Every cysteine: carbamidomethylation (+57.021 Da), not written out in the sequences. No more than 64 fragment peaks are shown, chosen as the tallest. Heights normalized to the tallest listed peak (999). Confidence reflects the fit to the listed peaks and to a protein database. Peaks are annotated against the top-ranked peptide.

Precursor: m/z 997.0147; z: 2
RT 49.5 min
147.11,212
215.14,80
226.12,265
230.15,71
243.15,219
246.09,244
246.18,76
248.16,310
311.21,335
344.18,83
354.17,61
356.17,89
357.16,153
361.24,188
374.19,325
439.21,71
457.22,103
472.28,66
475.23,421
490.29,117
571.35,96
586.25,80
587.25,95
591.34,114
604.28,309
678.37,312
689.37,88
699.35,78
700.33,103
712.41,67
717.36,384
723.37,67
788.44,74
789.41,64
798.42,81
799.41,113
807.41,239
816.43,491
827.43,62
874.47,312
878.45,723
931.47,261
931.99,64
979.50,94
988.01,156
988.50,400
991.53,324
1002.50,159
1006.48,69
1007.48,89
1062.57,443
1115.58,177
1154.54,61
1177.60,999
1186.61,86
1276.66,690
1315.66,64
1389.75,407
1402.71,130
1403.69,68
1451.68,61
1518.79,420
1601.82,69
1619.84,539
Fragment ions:
147.11 → y1
248.16 → y2
361.24 → y3
490.29 → y4
591.34 → y5
678.37 → y6
807.41 → y7
878.45 → y8
991.53 → y9
1062.57 → y10
1177.60 → y11
1276.66 → y12
1389.75 → y13
1518.79 → y14
1619.84 → y15
874.47 → y16^2
246.09 → b2
374.19 → b3
475.23 → b4
604.28 → b5
717.36 → b6
816.43 → b7
1002.50 → b9
1115.58 → b10
1186.61 → b11
1315.66 → b12
230.15 → y2-H2O
472.28 → y4-H2O
1601.82 → y15-H2O
356.17 → b3-H2O
357.16 → b3-NH3
457.22 → b4-H2O
587.25 → b5-NH3
699.35 → b6-H2O
700.33 → b6-NH3
798.42 → b7-H2O
799.41 → b7-NH3
689.37 → a6
788.44 → a7
988.01 → p-H2O^2
988.50 → p-NH3^2
215.14 → int. LT
243.15 → int. NK
344.18 → int. TEL
Putative IDs:
* MNKTELVDAIAESTELTK, 0.99
Modified residues: none; Elemental formula: C84H145N21O32S; Precursor mass error: +3.2 ppm; Bonds covered: 16 of 17; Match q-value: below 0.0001; Protein match: DNA-binding protein HU-alpha (hupA, A0A6L9JV78); Residues: 1-18; Taxon: Photorhabdus laumondii; Observed mass: 1992.015 Da

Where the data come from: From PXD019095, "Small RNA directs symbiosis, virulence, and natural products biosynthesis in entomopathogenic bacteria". The sample material stems from Photorhabdus laumondii. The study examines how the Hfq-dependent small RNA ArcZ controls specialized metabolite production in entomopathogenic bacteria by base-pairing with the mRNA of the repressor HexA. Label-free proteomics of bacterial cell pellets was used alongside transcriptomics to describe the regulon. Proteins were cut into peptides with trypsin. MS used: Q Exactive.